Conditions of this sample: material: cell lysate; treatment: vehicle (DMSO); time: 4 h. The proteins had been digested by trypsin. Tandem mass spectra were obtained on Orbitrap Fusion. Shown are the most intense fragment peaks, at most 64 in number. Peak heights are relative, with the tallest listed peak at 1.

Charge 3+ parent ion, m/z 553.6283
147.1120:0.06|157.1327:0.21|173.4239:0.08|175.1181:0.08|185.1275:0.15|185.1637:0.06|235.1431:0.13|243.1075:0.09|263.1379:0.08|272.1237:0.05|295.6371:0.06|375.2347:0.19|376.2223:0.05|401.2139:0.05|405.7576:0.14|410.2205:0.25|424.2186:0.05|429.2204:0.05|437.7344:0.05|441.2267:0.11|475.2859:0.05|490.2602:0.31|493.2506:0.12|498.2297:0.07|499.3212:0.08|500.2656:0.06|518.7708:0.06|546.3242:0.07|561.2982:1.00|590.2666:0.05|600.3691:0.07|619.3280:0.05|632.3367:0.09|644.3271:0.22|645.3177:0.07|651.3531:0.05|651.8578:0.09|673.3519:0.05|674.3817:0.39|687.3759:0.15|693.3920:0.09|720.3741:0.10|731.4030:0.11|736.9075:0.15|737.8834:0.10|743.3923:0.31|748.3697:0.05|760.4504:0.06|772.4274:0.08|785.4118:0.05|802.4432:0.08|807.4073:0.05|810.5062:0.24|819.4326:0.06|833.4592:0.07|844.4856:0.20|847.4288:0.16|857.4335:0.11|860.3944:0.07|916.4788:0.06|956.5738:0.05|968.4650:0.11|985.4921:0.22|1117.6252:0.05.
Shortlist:
- K(cm)ALESGVNQLADTVR 70%
- something else 30%
Assigned peaks: 157.1327 = int. AL-CO, 175.1181 = y1+, 185.1275 = int. AL, 243.1075 = int. NQ, 375.2347 = y3+, 429.2204 = b8++, 490.2602 = y4+, 493.2506 = b9++, 500.2656 = b4+, 561.2982 = y5+, 644.3271 = b6+, 674.3817 = y6+, 743.3923 = b7+, 785.4118 = y7-NH3+, 802.4432 = y7+, 857.4335 = b8+, 916.4788 = y8+, 968.4650 = b9-NH3+, 985.4921 = b9+